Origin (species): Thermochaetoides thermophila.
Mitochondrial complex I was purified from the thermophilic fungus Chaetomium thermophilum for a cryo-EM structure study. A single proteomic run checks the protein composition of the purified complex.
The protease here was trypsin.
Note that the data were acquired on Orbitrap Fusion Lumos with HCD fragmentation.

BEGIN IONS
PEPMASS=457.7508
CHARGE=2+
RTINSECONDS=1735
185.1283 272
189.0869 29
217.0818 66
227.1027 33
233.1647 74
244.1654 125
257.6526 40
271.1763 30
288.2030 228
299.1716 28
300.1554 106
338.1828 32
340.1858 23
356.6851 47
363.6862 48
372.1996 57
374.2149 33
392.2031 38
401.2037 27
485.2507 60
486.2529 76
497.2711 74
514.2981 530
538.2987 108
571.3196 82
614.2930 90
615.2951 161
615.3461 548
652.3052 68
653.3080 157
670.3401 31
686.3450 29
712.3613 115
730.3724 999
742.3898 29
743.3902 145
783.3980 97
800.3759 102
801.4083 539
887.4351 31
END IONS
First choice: LADTPELR
Confidence: 99%
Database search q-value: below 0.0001; From protein: Single-stranded DNA-binding protein (CTHT_0025560, G0S604); Residues: 36-43; Organism: Chaetomium thermophilum; Neutral mass: 913.487 Da; Residues the ladder does not order: P5-E6, L7-R8
Fragment annotation:
ion	m/z
b2	185.1283
DT-CO internal	189.0869
DT internal	217.0818
PE internal	227.1027
y4^2	257.6526
y2-NH3	271.1763
y2	288.2030
y5-H2O^2	299.1716
b3	300.1554
PEL internal	340.1858
y6-H2O^2	356.6851
y7-H2O^2	392.2031
b4	401.2037
y4-NH3	497.2711
y4	514.2981
y5	615.3461
y6-H2O	712.3613
y6	730.3724
y7-H2O	783.3980
y7	801.4083